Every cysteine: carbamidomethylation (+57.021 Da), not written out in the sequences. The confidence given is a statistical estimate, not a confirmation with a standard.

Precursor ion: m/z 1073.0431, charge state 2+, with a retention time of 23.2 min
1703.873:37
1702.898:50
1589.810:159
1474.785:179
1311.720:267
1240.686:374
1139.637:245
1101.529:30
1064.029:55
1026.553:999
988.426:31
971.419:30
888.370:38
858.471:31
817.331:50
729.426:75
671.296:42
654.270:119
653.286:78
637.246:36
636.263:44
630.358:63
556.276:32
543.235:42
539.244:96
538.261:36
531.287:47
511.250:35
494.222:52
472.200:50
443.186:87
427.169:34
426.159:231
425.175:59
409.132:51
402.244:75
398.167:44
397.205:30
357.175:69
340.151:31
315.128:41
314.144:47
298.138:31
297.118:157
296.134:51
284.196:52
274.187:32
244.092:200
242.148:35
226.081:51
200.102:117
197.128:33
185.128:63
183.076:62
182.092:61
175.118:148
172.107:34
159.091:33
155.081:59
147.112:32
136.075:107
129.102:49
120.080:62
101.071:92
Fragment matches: 101.071 = a1, 136.075 = immonium Y, 172.107 = a2, 175.118 = y1, 182.092 = b2-H2O, 183.076 = b2-NH3, 200.102 = b2, 226.081 = NE-H2O internal, 244.092 = NE internal, 274.187 = y2, 296.134 = b3-H2O, 297.118 = b3-NH3, 298.138 = PAE internal, 314.144 = b3, 315.128 = ANE internal, 357.175 = NEL internal, 397.205 = PAEV internal, 402.244 = y3, 425.175 = b4-H2O, 426.159 = b4-NH3, 443.186 = b4, 472.200 = NELD internal, 531.287 = y4, 538.261 = b5-H2O, 539.244 = b5-NH3, 556.276 = b5, 630.358 = y5, 653.286 = b6-H2O, 654.270 = b6-NH3, 671.296 = b6, 729.426 = y6, 817.331 = b7-NH3, 858.471 = y7, 888.370 = b8-NH3, 988.426 = b9-H2O, 1026.553 = y9, 1064.029 = precursor-H2O(2+), 1139.637 = y10, 1240.686 = y11, 1311.720 = y12, 1474.785 = y13, 1589.810 = y14, 1702.898 = y15
Candidate: QANELDYATLPAEVVEQVR
Estimated confidence: 99%
Calculated monoisotopic mass: 2144.0750 Da; Bonds covered: 16 of 18; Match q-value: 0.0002; Neutral mass: 2144.072 Da; Residues the ladder does not order: Q1-A2, P11-A12

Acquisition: Protein cleavage by trypsin. The mass spectrometer used was Q Exactive HF, with HCD as the fragmentation method.